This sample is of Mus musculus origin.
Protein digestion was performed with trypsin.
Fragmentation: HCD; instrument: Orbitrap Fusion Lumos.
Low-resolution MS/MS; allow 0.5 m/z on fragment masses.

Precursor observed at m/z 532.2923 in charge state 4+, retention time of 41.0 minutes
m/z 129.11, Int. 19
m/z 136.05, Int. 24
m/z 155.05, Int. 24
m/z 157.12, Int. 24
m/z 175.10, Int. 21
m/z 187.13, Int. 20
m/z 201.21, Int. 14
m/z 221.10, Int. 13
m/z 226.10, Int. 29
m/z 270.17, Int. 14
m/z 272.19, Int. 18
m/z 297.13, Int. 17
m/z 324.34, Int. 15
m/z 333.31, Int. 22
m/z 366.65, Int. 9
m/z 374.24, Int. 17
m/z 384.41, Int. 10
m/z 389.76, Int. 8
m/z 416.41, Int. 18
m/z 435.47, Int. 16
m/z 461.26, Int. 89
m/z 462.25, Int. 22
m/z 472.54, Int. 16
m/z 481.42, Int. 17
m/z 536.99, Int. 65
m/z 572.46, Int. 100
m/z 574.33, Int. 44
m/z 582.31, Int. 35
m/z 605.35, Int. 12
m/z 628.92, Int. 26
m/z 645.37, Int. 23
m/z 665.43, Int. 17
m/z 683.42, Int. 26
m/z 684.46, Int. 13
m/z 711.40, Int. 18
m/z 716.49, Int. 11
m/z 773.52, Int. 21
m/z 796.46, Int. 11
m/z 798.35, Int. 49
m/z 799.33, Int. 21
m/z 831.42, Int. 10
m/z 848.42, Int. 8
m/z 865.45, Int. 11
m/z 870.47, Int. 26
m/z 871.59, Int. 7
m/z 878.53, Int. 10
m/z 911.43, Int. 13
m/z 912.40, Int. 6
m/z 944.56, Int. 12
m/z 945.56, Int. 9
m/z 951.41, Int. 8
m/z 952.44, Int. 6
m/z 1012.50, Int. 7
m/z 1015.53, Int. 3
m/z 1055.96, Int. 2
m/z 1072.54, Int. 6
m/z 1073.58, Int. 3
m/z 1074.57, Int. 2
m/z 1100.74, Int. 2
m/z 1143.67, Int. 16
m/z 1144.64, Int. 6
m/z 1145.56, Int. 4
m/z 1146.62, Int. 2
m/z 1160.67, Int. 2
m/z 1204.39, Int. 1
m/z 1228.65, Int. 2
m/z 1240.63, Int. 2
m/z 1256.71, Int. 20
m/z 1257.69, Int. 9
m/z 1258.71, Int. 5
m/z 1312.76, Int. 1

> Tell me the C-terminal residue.
Arginine (R).

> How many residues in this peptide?
Residues: 20.

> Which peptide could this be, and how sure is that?
LSLHHNELQALPGAALSQAR
Match confidence: 0.99
Alternatives: none in contention

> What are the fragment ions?
572.46 is b10++, 461.26 is y4, 536.99 is b9++, 574.33 is y5, 226.10 is b4++, 628.92 is b11++, 870.47 is y9, 157.12 is y1-H2O, 645.37 is y6, 462.25 is y4 isotope, 175.10 is y1, 773.52 is y8, 1256.71 is b11, 416.41 is b7++, 374.24 is y3, 1143.67 is b10, 201.21 is b2, 944.56 is b8, 716.49 is y7, 831.42 is b7, 1257.69 is b11 isotope, 871.59 is y9 isotope, 1072.54 is b9, 1144.64 is b10 isotope, 1073.58 is b9 isotope, 1228.65 is a11

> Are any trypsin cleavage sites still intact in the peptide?
No, none.

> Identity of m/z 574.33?
m/z: 574.33 | Ion: y5 | Description: the last 5 residues (LSQAR), charge 1+

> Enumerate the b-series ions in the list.
b2, b4, b7, b8, b9, b10 and b11.